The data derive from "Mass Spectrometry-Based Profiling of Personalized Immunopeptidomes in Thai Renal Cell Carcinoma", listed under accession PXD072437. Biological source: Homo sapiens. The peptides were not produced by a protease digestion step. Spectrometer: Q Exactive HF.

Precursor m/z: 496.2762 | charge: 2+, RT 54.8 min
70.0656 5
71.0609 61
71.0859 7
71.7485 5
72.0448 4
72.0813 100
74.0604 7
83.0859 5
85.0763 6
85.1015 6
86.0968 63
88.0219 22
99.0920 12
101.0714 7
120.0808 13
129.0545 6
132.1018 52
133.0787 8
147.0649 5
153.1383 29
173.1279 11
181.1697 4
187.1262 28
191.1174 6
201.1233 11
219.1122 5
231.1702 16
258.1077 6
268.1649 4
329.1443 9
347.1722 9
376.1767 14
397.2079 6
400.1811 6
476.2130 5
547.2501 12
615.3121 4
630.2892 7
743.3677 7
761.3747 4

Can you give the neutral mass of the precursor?
With 1.00728 as the proton mass, (m/z − 1.00728) × 2 = 990.538 Da.

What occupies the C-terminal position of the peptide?
Residue: leucine or isoleucine (L/I).

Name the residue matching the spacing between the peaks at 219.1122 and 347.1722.
The peaks are 128.0600 apart, matching glutamine (Q) with residue mass 128.0586.

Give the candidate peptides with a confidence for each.
1. FAQEALTVL 99%

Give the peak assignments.
m/z 72.0813: imm(V)
m/z 74.0604: imm(T)
m/z 86.0968: imm(L/I)
m/z 101.0714: imm(Q)
m/z 120.0808: imm(F)
m/z 132.1018: y1
m/z 173.1279: int(TV-CO)
m/z 191.1174: a2
m/z 201.1233: int(TV)
m/z 219.1122: b2
m/z 231.1702: y2
m/z 258.1077: int(QE)
m/z 329.1443: int(AQE)
m/z 347.1722: b3
m/z 400.1811: int(AQEA)
m/z 476.2130: b4
m/z 547.2501: b5
m/z 743.3677: b7-H2O
m/z 761.3747: b7

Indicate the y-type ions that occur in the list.
y1 and y2.

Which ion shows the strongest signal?
Ion imm(V) is the peak at m/z 72.0813: the immonium ion of valine.

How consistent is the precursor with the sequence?
Error in ppm: -0.8 (calculated m/z 496.2766).

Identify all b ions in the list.
b2, b3, b4, b5 and b7.